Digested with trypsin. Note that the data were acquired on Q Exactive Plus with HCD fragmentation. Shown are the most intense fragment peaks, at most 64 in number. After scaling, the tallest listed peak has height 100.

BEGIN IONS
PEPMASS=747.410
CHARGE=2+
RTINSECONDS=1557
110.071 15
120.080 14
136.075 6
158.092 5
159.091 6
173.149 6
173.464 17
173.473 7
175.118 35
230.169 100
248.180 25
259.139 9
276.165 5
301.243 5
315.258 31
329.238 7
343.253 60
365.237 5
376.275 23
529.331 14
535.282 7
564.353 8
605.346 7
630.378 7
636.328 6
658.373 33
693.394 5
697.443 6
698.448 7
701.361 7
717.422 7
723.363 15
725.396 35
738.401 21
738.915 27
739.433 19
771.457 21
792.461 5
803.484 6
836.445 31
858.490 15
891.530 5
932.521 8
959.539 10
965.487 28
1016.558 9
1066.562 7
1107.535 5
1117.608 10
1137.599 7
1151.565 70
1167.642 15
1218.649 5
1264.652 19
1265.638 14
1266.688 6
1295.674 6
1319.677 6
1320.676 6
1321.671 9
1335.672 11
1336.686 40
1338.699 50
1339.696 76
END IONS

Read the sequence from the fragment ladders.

Neutral mass 1492.805 Da (precursor m/z 747.410, 2+).

In the y series, reading runs from the C-terminus and begins at water plus a proton (19.018):
y1 175.118: +156.100 = R
y2 276.165: +101.047 = T
y(n) 535.282: +259.117 = a gap (could be C(+57.02) + V, or M + Q, in either order)
y(n) 636.328: +101.046 = T
y(n) 723.363: +87.035 = S
y(n) 836.445: +113.082 = L/I
y(n) 965.487: +129.042 = E
y(n) 1151.565: +186.078 = W
Subtracting the last y ion from MH+: 342.25 = L/I with the terminal +229.16

For the b series, read from the N-terminus and start from a proton (1.007):
b1 343.253: +342.246 = L/I with the terminal +229.16
b2 529.331: +186.078 = W
b3 658.373: +129.042 = E
b4 771.457: +113.084 = L/I
b5 858.490: +87.033 = S
b6 959.539: +101.049 = T
b7 1016.558: +57.019 = G
b8 1117.608: +101.050 = T
b9 1218.649: +101.041 = T
Step from the last b ion to MH+ less water: 257.15 = a gap (could be R + T, in either order)

[TMT6plex]-LWELSTGTTTR matches; calculated mass 1492.809 Da. The mass differences alone cannot distinguish L from I.

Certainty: secure, 99%
Fragment assignments: tag ion = 230.169 | y10+ = 1151.565 | b1+ = 343.253 | y1+ = 175.118 | b3+ = 658.373 | a1+ = 315.258 | y8+ = 836.445 | y9+ = 965.487 | parent-H2O++ = 738.401 | b4+ = 771.457 | b5+ = 858.490 | y7+ = 723.363 | b2+ = 529.331 | b8+ = 1117.608 | b6+ = 959.539 | b7+ = 1016.558 | y2-NH3+ = 259.139 | y5+ = 535.282 | a3+ = 630.378 | y6+ = 636.328 | imm. W = 159.091 | y1-NH3+ = 158.092 | y2+ = 276.165 | b9+ = 1218.649